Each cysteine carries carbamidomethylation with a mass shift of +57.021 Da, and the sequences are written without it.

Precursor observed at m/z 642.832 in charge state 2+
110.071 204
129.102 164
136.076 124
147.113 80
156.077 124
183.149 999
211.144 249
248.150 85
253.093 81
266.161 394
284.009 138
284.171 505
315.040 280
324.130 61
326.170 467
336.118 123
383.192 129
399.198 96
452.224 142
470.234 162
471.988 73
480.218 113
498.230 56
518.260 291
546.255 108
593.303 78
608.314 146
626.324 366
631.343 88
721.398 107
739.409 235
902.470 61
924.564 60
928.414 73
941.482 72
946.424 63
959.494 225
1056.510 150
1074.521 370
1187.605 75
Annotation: 147.113 is y1, 284.171 is y2, 399.198 is y3, 470.234 is y4, 626.324 is y6, 739.409 is y7, 902.470 is y8, 959.494 is y9, 1074.521 is y10, 1187.605 is y11, 211.144 is b2, 326.170 is b3, 383.192 is b4, 546.255 is b5, 129.102 is y1-18, 266.161 is y2-18, 452.224 is y4-18, 608.314 is y6-18, 721.398 is y7-18, 941.482 is y9-18, 1056.510 is y10-18, 183.149 is a2, 518.260 is a5, 253.093 is internal DH, 324.130 is internal ADH, 336.118 is internal DGY, 110.071 is imm. H, 136.076 is imm. Y
Proposed peptide: PLDGYLGVADHK
P(correct): 0.99
Also possible: none
PTMs: none
Molecular formula: C58H89N15O18
Monoisotopic mass: 1283.6510 Da
Intensity explained: 83%
Protein's organism: Homo sapiens
Residues whose order the peaks leave open: G7-V8

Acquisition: Origin (species): Homo sapiens. Cleaved with trypsin. Fragmentation: HCD.